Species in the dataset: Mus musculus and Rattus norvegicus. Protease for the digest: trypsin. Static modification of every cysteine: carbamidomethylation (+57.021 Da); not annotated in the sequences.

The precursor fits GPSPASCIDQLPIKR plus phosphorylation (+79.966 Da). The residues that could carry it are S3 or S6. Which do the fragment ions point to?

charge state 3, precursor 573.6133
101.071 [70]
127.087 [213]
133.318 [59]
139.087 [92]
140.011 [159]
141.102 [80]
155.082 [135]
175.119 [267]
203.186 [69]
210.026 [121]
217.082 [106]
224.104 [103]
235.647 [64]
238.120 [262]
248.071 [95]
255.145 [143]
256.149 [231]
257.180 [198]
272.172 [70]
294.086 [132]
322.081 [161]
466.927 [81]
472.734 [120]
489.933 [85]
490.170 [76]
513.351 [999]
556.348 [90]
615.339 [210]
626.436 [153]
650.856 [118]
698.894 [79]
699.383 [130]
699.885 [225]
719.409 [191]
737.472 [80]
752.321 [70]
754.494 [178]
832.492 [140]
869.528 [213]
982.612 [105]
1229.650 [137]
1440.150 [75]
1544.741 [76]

A fit to b3 at 322.081, y10²⁺ at 615.339 and y12²⁺ at 699.383 is obtained with S3 and not with S6. The answer is S3, corresponding to GPS(+79.97)PASCIDQLPIKR.

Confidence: 0.98
Peaks accounted for: 513.35 [y4], 175.12 [y1], 869.53 [y7], 127.09 [a2], 615.34 [y10²⁺], 257.18 [y4²⁺], 754.49 [y6], 322.08 [b3], 626.44 [y5], 155.08 [b2], 294.09 [a3], 699.38 [y12²⁺], 650.86 [y11²⁺], 982.61 [y8], 224.10 [b3-H3PO4], 248.07 [int SC], 737.47 [y6-NH3], 1544.74 [b14], 490.17 [b5], 101.07 [immonium Q]